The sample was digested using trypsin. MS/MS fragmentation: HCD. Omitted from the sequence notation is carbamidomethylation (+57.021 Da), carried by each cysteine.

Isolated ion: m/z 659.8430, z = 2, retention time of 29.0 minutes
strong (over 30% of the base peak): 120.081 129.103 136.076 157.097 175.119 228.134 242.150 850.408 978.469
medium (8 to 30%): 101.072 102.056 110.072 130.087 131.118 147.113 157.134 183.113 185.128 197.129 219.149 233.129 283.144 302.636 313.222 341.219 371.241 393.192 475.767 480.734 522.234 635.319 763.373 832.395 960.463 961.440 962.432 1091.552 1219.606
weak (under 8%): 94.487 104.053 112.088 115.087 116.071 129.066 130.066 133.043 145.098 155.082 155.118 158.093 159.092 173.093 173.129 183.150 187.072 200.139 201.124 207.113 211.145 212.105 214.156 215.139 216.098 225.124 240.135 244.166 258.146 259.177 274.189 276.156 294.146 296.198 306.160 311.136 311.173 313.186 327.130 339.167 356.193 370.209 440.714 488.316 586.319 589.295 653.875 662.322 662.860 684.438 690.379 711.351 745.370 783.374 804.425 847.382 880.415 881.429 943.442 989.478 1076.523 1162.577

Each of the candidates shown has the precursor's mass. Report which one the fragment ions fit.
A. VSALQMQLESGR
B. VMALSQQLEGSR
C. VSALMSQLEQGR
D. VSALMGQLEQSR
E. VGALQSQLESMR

VGALQSQLESMR, choice E. The counts of b and y ions that match are 3 for A, 2 for B, 4 for C, 3 for D and 13 for E.

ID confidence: 99%
Peaks accounted for: 101.072 imm. Q | 102.056 imm. E | 104.053 imm. M | 112.088 imm. R-NH3 | 129.066 internal GA | 129.103 a2 | 157.097 b2 | 157.134 internal AL-CO | 158.093 y1-NH3 | 175.119 y1 | 185.128 internal AL | 200.139 a3 | 214.156 internal LQ-CO | 216.098 internal QS | 228.134 b3 | 242.150 internal LQ | 306.160 y2 | 313.186 internal ALQ | 313.222 a4 | 341.219 b4 | 370.209 internal GALQ | 393.192 y3 | 480.734 y8-H2O^2 | 522.234 y4 | 635.319 y5 | 745.370 y6-H2O | 763.373 y6 | 832.395 y7-H2O | 850.408 y7 | 960.463 y8-H2O | 961.440 y8-NH3 | 978.469 y8 | 1091.552 y9 | 1219.606 y11